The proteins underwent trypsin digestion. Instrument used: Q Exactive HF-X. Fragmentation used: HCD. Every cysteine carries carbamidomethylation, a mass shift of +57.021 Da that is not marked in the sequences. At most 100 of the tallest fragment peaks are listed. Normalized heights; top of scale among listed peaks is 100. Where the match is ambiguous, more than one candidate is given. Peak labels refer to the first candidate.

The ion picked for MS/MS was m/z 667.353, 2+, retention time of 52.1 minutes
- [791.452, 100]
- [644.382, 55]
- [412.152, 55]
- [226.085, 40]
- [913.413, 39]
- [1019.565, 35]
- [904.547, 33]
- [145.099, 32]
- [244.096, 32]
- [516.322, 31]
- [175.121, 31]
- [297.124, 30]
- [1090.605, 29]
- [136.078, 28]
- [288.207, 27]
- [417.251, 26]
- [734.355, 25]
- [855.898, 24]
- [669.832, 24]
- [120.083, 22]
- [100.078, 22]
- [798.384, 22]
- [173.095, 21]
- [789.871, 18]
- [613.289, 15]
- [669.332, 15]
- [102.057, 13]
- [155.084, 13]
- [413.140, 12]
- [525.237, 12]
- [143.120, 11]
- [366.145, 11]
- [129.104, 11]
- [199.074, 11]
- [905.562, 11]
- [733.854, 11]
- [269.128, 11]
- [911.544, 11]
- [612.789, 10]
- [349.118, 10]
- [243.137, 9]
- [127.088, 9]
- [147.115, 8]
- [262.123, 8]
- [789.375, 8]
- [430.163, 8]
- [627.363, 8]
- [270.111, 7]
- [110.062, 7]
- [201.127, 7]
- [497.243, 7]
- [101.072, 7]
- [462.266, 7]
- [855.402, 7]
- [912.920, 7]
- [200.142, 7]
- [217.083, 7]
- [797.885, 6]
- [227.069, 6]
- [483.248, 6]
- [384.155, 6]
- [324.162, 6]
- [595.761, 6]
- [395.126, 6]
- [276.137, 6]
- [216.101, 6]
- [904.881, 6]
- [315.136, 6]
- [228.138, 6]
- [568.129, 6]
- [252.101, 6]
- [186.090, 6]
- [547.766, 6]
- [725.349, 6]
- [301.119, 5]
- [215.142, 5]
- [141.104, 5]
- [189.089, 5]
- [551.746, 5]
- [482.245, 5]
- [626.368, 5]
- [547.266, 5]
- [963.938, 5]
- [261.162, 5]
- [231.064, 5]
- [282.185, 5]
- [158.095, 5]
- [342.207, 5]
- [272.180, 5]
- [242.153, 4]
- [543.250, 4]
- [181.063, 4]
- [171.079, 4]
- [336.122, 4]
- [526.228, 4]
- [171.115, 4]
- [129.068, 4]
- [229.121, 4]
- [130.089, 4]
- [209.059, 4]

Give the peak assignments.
{"immonium Q": 101.072, "a1": 102.057, "immonium F": 120.083, "y1-NH3": 158.095, "y1": 175.121, "internal NA": 186.090, "internal QV-CO": 200.142, "internal DL-CO": 201.127, "internal EI-CO": 215.142, "a2": 216.101, "b2-H2O": 226.085, "b2-NH3": 227.069, "internal QV": 228.138, "internal DL": 229.121, "internal EI": 243.137, "b2": 244.096, "internal LF": 261.162, "internal FQ": 276.137, "y2": 288.207, "b3-H2O": 297.124, "internal NAD": 301.119, "b3": 315.136, "internal VEI": 342.207, "b4-H2O": 412.152, "b4-NH3": 413.140, "y3": 417.251, "b4": 430.163, "y4": 516.322, "b5-H2O": 525.237, "b5": 543.250, "y5-H2O": 626.368, "y5": 644.382, "y6": 791.452, "y8": 1019.565, "y9": 1090.605}

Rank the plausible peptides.
ENADLFQVEIR
ID confidence: 0.99

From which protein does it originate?
Lipoprotein (CKN69_07230, A0A7Z8CYJ7, Carnobacterium divergens), residues 307 to 317; the same sequence is also encoded elsewhere (other genes: 1).

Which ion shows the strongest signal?
The peak at m/z 791.452 is assigned to y6, which represents the last 6 residues (FQVEIR), charge 1+.